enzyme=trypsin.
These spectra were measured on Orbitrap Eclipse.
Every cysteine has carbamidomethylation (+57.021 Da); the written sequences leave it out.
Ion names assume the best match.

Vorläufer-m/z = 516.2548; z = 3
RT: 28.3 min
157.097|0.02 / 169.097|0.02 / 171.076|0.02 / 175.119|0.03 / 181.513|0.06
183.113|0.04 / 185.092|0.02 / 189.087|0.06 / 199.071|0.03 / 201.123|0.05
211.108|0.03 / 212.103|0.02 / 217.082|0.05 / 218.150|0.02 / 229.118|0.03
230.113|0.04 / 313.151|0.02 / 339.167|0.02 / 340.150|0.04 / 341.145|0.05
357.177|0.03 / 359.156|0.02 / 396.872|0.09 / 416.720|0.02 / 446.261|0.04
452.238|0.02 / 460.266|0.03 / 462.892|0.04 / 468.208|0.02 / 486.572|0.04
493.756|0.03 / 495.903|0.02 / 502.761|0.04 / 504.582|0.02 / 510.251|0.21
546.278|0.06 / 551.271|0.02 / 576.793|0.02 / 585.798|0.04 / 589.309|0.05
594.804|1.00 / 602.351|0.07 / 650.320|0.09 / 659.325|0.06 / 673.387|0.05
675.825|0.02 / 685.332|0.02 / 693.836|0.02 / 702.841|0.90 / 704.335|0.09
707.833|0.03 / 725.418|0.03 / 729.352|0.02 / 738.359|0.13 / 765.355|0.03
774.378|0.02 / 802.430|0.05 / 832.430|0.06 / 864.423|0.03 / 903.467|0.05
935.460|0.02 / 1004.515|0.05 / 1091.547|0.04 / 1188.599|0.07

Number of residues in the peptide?
14 residues long.

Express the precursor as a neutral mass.
By the relation M = (m/z − 1.00728) × 3, M is 1545.743 Da.

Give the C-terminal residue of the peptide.
The residue is arginine (R).

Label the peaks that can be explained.
594.804: y10++, 702.841: y12++, 510.251: parent-H2O+++, 738.359: y13++, 704.335: y5+, 650.320: y11-H2O++, 1188.599: y10+, 546.278: y9++, 189.087: int. ST, 659.325: y11++, 832.430: y6+, 217.082: int. SE, 1004.515: y8+, 341.145: b4-H2O+, 589.309: y4+, 903.467: y7+, 1091.547: y9+, 585.798: y10-H2O++, 230.113: b3+, 502.761: y8++, 199.071: int. SE-H2O, 175.119: y1+, 460.266: y3+, 357.177: int. PSTA, 493.756: y8-H2O++, 693.836: y12-H2O++, 359.156: b4+, 185.092: int. PS, 212.103: b3-H2O+, 729.352: y13-H2O++, 171.076: int. ST-H2O, 452.238: y7++, 416.720: y6++, 157.097: int. PS-CO

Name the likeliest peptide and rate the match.
AASEPSTAKDEWVR
Est. probability: 99%
Not ruled out: -